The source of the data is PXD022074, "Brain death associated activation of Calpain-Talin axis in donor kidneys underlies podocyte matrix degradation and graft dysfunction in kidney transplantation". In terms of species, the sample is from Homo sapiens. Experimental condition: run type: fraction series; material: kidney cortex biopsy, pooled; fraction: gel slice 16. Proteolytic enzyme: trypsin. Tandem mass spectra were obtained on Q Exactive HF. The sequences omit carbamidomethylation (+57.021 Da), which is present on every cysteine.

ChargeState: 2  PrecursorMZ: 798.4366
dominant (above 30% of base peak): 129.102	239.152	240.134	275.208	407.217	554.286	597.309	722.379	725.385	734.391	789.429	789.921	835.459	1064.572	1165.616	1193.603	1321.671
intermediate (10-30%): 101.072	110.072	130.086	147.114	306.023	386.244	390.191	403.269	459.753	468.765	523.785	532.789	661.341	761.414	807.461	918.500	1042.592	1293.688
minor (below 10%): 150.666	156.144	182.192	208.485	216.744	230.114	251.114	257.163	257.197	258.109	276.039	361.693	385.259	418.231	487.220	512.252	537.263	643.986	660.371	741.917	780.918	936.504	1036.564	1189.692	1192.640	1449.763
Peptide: (ac)-AHRFPALTQEQKK
Confidence in the match: 99%
Alternative assignments: none
PTMs: acetylation on the N-terminus
Precursor mass error: +0.4 ppm
Backbone bonds with an ion: 11 of 12
Precursor neutral mass: 1594.859 Da
Assigned peaks:
- 101.072: immonium Q
- 110.072: immonium H
- 129.102: y1-H2O
- 130.086: y1-NH3
- 147.114: y1
- 230.114: int(TQ)
- 251.114: b2
- 257.163: int(QK)
- 257.197: y2-H2O
- 258.109: int(QE)
- 275.208: y2
- 361.693: b6++
- 385.259: y3-H2O
- 386.244: y3-NH3
- 390.191: b3-NH3
- 403.269: y3
- 407.217: b3
- 418.231: b7++
- 459.753: b8-H2O++
- 468.765: b8++
- 487.220: int(TQEQ)
- 523.785: b9-H2O++
- 532.789: b9++
- 537.263: b4-NH3
- 554.286: b4
- 597.309: b10++
- 660.371: y5
- 661.341: b11++
- 722.379: b6
- 725.385: b12++
- 741.917: y12++
- 761.414: y6
- 789.429: precursor-H2O++
- 789.921: precursor-NH3++
- 807.461: a7
- 835.459: b7
- 918.500: b8-H2O
- 936.504: b8
- 1042.592: y9
- 1064.572: b9
- 1165.616: a10
- 1193.603: b10
- 1321.671: b11
- 1449.763: b12